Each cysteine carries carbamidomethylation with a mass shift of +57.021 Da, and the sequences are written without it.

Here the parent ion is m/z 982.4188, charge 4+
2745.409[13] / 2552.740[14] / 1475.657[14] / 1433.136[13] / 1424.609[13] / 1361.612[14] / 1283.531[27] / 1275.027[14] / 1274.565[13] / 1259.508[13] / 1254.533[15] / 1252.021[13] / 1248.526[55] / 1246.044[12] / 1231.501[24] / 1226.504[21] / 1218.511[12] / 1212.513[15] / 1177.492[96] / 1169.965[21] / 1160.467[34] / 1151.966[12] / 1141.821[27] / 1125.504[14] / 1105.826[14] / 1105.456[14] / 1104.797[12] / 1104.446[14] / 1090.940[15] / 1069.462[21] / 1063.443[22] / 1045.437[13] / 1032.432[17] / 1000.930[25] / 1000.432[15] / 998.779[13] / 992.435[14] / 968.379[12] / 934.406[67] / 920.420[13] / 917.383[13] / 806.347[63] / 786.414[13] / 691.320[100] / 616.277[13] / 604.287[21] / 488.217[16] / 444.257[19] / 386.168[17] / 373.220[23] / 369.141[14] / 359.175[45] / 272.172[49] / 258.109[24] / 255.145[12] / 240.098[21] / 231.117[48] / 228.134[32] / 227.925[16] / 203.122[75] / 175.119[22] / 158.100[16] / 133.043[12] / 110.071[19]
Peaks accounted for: no ion series assigned
Candidates: not identified

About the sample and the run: Cleavage enzyme: trypsin. The instrument in this experiment was Q Exactive.